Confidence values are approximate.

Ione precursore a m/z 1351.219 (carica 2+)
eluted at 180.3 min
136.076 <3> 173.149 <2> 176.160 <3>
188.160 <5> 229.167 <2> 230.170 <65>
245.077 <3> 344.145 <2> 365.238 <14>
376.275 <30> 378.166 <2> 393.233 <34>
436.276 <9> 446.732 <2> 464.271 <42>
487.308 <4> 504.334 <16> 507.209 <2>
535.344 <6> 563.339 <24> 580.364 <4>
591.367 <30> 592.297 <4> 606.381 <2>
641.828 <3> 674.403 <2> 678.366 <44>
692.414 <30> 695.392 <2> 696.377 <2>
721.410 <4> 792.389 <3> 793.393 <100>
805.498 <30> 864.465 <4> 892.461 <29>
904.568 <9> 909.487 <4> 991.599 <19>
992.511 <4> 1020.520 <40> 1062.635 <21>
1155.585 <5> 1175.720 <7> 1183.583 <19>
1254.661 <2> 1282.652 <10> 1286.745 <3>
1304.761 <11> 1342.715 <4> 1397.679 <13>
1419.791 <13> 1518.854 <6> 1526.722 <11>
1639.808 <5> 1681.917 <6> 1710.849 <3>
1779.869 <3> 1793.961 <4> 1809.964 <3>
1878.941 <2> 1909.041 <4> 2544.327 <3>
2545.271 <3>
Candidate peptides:
- (tmt)-YAVDDVQYVDEIASVLTSQK(tmt) - 0.99
Modifications: a TMT 6/10/11-plex tag on the N-terminus and a TMT 6/10/11-plex tag on K20; Chemical formula: C115[13C]8H195N25[15N]2O40; Calculated monoisotopic mass: 2700.4264 Da; Source protein: Xaa-Pro dipeptidase (PEPD, P12955); Taxon: Homo sapiens; Stretches of unproven order: none
Labelled peaks: 136.076 imm. Y, 230.170 cleaved tag, 245.077 int DE, 344.145 int VDE, 365.238 a1+, 376.275 y1+, 378.166 int YVD, 393.233 b1+, 436.276 a2+, 464.271 b2+, 487.308 y2-NH3+, 504.334 y2+, 507.209 int YVDE, 535.344 a3+, 563.339 b3+, 591.367 y3+, 674.403 y4-H2O+, 678.366 b4+, 692.414 y4+, 793.393 b5+, 805.498 y5+, 864.465 a6+, 892.461 b6+, 904.568 y6+, 991.599 y7+, 1020.520 b7+, 1062.635 y8+, 1155.585 a8+, 1175.720 y9+, 1183.583 b8+, 1254.661 a9+, 1282.652 b9+, 1286.745 y10-H2O+, 1304.761 y10+, 1342.715 p-NH3++, 1397.679 b10+, 1419.791 y11+, 1518.854 y12+, 1526.722 b11+, 1639.808 b12+, 1681.917 y13+, 1710.849 b13+, 1779.869 b14-H2O+, 1809.964 y14+, 1878.941 b15-H2O+, 1909.041 y15+

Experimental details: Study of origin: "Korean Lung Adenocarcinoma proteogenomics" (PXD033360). Sample species: Homo sapiens. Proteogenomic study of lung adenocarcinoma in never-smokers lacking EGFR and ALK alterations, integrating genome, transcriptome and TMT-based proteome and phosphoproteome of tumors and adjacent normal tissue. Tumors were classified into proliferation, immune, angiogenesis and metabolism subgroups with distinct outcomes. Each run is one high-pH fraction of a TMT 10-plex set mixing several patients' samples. enzyme=trypsin. Spectra were recorded on Q Exactive using HCD fragmentation.